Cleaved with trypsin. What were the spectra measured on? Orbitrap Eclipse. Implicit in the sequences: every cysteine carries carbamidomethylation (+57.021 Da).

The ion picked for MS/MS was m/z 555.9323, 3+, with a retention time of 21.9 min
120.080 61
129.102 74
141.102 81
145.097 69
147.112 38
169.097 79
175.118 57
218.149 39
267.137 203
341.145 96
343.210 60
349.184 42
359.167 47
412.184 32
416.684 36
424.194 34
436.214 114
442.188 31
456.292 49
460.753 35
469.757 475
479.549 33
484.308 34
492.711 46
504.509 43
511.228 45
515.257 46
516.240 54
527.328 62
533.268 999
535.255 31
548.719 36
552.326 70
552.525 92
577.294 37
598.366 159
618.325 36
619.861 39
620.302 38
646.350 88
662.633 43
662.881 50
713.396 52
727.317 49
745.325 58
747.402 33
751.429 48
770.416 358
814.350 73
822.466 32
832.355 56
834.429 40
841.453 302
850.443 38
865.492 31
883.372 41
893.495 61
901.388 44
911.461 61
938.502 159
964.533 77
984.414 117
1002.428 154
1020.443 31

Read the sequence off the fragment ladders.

Precursor neutral mass is 1664.775 Da (m/z 555.9323, charge state 3+).

We read the y series from the C-terminus, starting from water plus a proton (19.018):
y1 175.118: +156.100 = R
y3 349.184: +174.066 = a gap consistent with S + S
y4 436.214: +87.030 = S
y5 533.268: +97.054 = P
y6 646.350: +113.082 = L/I
y7 747.402: +101.052 = T
y8 834.429: +87.027 = S
Intact peptide (MH+) less the final y ion: 831.35 = a gap (residues unknown)

The b series is read from the N-terminus and starts from a proton (1.007):
b ion 424.194: +423.187 = a gap (residues unknown)
b ion 511.228: +87.034 = S
b ion 745.325: +234.097 = a gap that could be A + Y, or F + S, or H + P
b ion 832.355: +87.030 = S
b ion 1020.443: +188.088 = a gap that could be S + T

These steps get as far as {423.187}S{234.097}SSTLPS{174.066}R, leaving the gaps open. L = Leu or Ile.

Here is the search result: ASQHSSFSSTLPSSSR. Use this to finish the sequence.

ASQH accounts for the 423.187 gap (calc. 423.187).
SF accounts for the 234.097 gap (calc. 234.100).
SS accounts for the 174.066 gap (calc. 174.064).
The whole peptide comes to 1664.775 Da, against 1664.775 measured.

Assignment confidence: confident
Fragment assignments:
ion	m/z
Imm-F	120.080
y1	175.118
y5++	267.137
y3	349.184
b8++	416.684
b4	424.194
y4	436.214
b5	511.228
y5-H2O	515.257
y5-NH3	516.240
y5	533.268
y6	646.350
b7-H2O	727.317
b7	745.325
y7	747.402
b8-H2O	814.350
b8	832.355
y8	834.429
b9-H2O	901.388
b10-H2O	1002.428
b10	1020.443